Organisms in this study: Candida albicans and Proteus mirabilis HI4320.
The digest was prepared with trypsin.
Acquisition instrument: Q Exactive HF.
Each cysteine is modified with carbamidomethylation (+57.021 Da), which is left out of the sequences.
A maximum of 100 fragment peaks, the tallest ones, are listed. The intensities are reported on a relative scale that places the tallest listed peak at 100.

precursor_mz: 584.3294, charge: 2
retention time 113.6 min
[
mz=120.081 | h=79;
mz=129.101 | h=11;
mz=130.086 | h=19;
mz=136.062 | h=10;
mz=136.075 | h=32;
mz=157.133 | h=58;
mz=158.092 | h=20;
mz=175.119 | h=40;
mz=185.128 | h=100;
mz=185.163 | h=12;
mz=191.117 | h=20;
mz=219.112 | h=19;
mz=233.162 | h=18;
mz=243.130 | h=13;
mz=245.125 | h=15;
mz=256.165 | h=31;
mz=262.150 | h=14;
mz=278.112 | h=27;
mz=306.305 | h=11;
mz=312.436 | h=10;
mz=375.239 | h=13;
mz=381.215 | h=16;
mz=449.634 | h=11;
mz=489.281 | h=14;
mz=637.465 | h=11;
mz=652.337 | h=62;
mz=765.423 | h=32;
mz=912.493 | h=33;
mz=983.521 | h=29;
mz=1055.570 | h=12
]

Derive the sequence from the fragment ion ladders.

In neutral form, the 2+ precursor at m/z 584.3294 has a mass of 1166.644 Da.

y series, read from the C-terminus, starting from water plus a proton (19.018):
y1 175.119: +156.101 = R
y2 262.150: +87.031 = S
y3 375.239: +113.089 = L/I
y4 489.281: +114.042 = N
y5 652.337: +163.056 = Y
y6 765.423: +113.086 = L/I
y7 912.493: +147.070 = F
y8 983.521: +71.028 = A
The gap from the last y ion to the whole peptide (MH+) is 184.13, which corresponds to maybe A + L/I; order not shown

b ladder as read from the N-terminus, with a proton (1.007) as the base:
b2 185.128: +184.121 = maybe A + L/I; order not shown
b3 256.165: +71.037 = A

What the steps support is [184.121 Da]AFLYNLSR; they leave the rest open. Mass does not tell L from I, so L stands for either.

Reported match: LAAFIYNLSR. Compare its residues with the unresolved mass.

The gap of 184.121 is LA, calculated 184.121.
The whole peptide comes to 1166.645 Da, against 1166.644 measured.

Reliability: confident
Fragment assignments:
185.13: b2
120.08: immonium F
652.34: y5
157.13: a2
175.12: y1
912.49: y7
765.42: y6
136.08: immonium Y
256.17: b3
983.52: y8
278.11: int(YN)
191.12: int(AF-CO)
158.09: y1-NH3
219.11: int(AF)
245.13: y2-NH3
262.15: y2
489.28: y4
375.24: y3